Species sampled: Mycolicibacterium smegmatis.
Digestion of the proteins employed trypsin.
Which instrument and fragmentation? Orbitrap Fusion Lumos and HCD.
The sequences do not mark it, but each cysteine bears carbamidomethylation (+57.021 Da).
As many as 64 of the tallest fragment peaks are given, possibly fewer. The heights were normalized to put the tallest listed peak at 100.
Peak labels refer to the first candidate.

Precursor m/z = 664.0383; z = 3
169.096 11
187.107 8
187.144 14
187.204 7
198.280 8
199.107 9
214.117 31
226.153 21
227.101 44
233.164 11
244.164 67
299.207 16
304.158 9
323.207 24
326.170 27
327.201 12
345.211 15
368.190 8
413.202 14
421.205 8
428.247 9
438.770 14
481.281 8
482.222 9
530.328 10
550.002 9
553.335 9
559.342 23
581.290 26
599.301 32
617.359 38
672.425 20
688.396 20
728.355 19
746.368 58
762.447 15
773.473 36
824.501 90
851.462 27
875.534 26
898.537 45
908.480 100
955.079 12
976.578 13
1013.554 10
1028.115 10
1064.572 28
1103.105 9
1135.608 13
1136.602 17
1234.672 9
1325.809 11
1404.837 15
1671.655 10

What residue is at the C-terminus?
R = arginine.

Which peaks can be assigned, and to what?
214.117: b3; 299.207: a4; 304.158: y2; 327.201: b4; 428.247: b5; 530.328: y4; 617.359: y5; 688.396: y6; 851.462: y7; 908.480: y8; 1064.572: y10; 1135.608: y11; 1136.602: y11 13C; 1234.672: y12

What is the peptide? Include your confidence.
AAAITAGSLVAGVGYASLIER [very high, 99%]

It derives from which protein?
Secreted protein (MSMEG_6202, A0R5I4), residues 20 to 40 (shared; other genes: 1).

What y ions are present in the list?
y2, y4, y5, y6, y7, y8, y10, y11 and y12.